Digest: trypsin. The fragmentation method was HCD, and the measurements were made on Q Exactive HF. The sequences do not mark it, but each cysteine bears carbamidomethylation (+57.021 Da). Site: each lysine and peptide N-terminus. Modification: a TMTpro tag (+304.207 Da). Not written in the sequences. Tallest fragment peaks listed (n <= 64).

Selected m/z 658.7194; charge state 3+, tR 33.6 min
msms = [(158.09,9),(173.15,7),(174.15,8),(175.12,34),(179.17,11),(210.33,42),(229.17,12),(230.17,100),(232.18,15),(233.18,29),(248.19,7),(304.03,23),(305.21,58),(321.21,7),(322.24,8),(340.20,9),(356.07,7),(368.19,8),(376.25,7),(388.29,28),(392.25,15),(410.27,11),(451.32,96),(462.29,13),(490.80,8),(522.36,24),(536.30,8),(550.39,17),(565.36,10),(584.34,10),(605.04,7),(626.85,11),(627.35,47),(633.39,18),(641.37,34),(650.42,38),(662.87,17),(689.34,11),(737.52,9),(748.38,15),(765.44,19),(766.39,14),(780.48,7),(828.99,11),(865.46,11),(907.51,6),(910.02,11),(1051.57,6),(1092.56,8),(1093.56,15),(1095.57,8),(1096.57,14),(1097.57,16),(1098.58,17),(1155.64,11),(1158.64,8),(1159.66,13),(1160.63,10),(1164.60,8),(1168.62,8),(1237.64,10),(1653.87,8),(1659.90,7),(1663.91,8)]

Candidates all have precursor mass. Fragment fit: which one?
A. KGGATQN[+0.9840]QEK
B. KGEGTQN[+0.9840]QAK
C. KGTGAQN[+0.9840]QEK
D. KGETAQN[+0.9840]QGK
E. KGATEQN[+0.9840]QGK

Candidate B.

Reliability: 99%
Labelled peaks:
cleaved tag: 305.21
y_1+: 451.32
b_3++: 462.29
b_4++: 490.80
y_2+: 522.36
y_3-NH3+: 633.39
y_3+: 650.42
b_7++: 662.87
b_1+: 737.52
y_4+: 765.44
y_7+: 1051.57
y_9+: 1237.64